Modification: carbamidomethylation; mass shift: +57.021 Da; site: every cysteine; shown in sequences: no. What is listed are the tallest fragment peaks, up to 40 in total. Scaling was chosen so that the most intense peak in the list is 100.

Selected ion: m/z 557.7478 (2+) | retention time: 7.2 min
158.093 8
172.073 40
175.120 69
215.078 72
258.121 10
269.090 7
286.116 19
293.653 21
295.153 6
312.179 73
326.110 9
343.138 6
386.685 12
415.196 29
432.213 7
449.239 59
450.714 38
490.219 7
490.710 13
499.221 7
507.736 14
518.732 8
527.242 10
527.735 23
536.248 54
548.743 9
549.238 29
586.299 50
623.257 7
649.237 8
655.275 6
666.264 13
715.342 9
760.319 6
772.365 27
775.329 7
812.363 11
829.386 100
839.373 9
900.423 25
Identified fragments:
m/z 175.120: y1 +R
m/z 312.179: y2 +H
m/z 449.239: y3 +H
m/z 586.299: y4 +H
m/z 715.342: y5 +E
m/z 772.365: y6 +G
m/z 386.685: y6^2+
m/z 829.386: y7 +G
m/z 415.196: y7^2+
m/z 900.423: y8 +A
m/z 450.714: y8^2+
m/z 507.736: y9^2+ +N
m/z 215.078: b2 +[Carbamyl]-GN
m/z 286.116: b3 +A
m/z 343.138: b4 +G
m/z 666.264: b7 +GEH
m/z 158.093: y1-NH3
m/z 295.153: y2-NH3
m/z 432.213: y3-NH3
m/z 812.363: y7-NH3
m/z 499.221: y9-NH3^2+
m/z 269.090: b3-NH3
m/z 326.110: b4-NH3
m/z 649.237: b7-NH3
m/z 258.121: a3
m/z 548.743: precursor-H2O^2+
m/z 549.238: precursor-NH3^2+
Likeliest peptide: [Carbamyl]-GNAGGEHHHR
Confidence: 0.90
Precursor error: -0.2 ppm | Matched intensity: 78% | Bond coverage: 9 of 9 | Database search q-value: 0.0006 | From protein: Large ribosomal subunit protein uL15 (LOC113508582, A0A7E5X521) | Protein positions: 33-42 | Organism: Trichoplusia ni | Measured neutral mass: 1113.481 Da | Order not fixed by the main ion series: none

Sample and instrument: The sample material stems from Trichoplusia ni. The proteins were cleaved with trypsin. These are HCD spectra acquired on Orbitrap Exploris 480.